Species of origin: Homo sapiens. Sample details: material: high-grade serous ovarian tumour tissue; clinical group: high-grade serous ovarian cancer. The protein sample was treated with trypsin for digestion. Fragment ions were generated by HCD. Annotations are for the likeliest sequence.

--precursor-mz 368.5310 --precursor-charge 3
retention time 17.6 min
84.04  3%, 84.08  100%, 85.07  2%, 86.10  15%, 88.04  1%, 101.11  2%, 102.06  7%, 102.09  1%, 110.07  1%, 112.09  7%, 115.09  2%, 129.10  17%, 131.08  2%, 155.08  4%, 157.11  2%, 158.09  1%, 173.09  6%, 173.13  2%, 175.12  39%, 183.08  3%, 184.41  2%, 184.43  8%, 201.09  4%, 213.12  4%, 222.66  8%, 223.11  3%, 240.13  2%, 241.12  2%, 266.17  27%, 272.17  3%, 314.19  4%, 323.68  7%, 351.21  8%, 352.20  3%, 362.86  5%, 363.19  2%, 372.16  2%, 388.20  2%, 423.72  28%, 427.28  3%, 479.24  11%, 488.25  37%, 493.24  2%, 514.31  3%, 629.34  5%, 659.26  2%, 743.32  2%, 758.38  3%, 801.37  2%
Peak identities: [(175.12, "y1 +R"), (222.66, "y3^2 +LR"), (266.17, "y4^2 +S"), (323.68, "y5^2 +D"), (388.20, "y6^2 +E"), (423.72, "y7^2 +A"), (488.25, "y8^2 +E"), (157.11, "y1-H2O"), (158.09, "y1-NH3"), (314.19, "y2-NH3"), (427.28, "y3-NH3"), (629.34, "y5-NH3"), (758.38, "y6-NH3"), (479.24, "y8-H2O^2"), (240.13, "b2-H2O"), (241.12, "b2-NH3"), (101.11, "a1"), (362.86, "precursor-NH3^3"), (173.09, "int EA-CO"), (183.08, "int EA-H2O"), (201.09, "int EA"), (84.04, "imm E-H2O"), (84.08, "imm K-NH3"), (86.10, "imm L/I"), (88.04, "imm D"), (102.06, "imm E"), (112.09, "imm R-NH3")]
Top hit: KEAEDSLRR
Match confidence: 0.99
Chemical formula: C44H78N16O17
Calculated mass: 1102.5731 Da
Precursor error: -1.7 ppm
Bonds covered: 7 of 8
Source protein: Asparagine--tRNA ligase, cytoplasmic (NARS1, O43776)
Position in protein: 83-91